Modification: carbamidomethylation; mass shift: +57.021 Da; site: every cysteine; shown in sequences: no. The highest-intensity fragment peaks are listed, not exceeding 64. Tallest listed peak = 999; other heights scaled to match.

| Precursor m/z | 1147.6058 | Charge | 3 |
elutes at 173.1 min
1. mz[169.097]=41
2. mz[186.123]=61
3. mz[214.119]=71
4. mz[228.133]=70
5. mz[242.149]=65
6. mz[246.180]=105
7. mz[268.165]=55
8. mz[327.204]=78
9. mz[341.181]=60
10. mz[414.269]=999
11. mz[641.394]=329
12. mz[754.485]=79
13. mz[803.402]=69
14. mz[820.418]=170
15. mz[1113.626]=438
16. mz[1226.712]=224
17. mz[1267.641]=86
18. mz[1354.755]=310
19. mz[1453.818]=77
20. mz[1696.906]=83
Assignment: LNSYQLTPGDVSSAIQAQNVQISSGQLGGLPAVK
Confidence: 90%
PTMs: none | Elemental formula: C149H246N42O51 | Bond coverage: 10 of 33 | Protein: Multidrug resistance protein MexB (mexB, P52002) | Residues: 193-226
Peak identities: y4 = 414.269, y12 = 1113.626, y7 = 641.394, y14 = 1354.755, y13 = 1226.712, b7 = 820.418, y2 = 246.180, y8 = 754.485, y15 = 1453.818, internal-NV = 214.119, b2 = 228.133, b7-NH3 = 803.402, internal-QL = 242.149, internal-NV-CO = 186.123, internal-GLP = 268.165, internal-PA = 169.097

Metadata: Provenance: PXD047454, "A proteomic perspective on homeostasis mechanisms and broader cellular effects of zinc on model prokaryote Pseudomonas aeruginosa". Species of origin: Pseudomonas aeruginosa PAO1. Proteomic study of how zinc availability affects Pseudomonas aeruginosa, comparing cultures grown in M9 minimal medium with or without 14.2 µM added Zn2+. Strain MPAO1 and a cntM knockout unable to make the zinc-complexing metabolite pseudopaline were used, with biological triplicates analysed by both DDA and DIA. Sample conditions: material: cells; medium: M9 minimal medium; time: 16 h (mid-log phase). Digest: trypsin. Instrument: Q Exactive.